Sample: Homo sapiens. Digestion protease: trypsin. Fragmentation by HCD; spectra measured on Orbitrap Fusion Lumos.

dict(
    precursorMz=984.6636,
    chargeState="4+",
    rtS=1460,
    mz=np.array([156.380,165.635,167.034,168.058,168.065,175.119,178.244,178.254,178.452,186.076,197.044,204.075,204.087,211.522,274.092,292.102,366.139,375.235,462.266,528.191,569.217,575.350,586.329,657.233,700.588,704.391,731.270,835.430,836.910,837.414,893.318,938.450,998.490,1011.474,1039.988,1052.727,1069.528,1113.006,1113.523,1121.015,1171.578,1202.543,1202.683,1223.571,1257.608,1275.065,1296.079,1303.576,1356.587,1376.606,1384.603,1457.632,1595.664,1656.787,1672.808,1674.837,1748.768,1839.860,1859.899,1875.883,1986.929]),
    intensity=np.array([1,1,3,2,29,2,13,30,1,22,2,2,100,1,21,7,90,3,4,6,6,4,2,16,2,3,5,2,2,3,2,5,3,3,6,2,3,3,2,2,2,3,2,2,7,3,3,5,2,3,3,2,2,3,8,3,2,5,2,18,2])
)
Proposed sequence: N(+2262.81)TSISTAYMELSSLR (prob. 90%)
Mods: an N-glycan of composition HexNAc5Hex5Fuc1NeuAc1 on N1
Precursor mass error: -0.7 ppm
Bond coverage: 9 of 14
Source protein: Immunoglobulin heavy variable 1-8 (IGHV1-8, P0DP01)
Residues the ladder does not order: N1-I4, S5-T6, S13-L14
Identified fragments: y1 175.119 | y3 375.235 | y4 462.266 | y5 575.350 | y6 704.391 | y7 835.430 | y8 998.490 | y9 1069.528 | y11 1257.608 | oxonium HexNAc-2H2O 168.065 | oxonium HexNAc-H2O 186.076 | oxonium HexNAc 204.087 | oxonium NeuAc-H2O 274.092 | oxonium NeuAc 292.102 | oxonium HexHexNAc 366.139 | oxonium Hex2HexNAc 528.191 | oxonium HexHexNAcNeuAc 657.233 | Y0++ 836.910 | Y1++ 938.450 | Y1+Fuc++ 1011.474 | Y2++ 1039.988 | Y2+Fuc++ 1113.006 | Y3++ 1121.015 | Y0 1672.808 | Y1 1875.883 | Y0++ isotope 837.414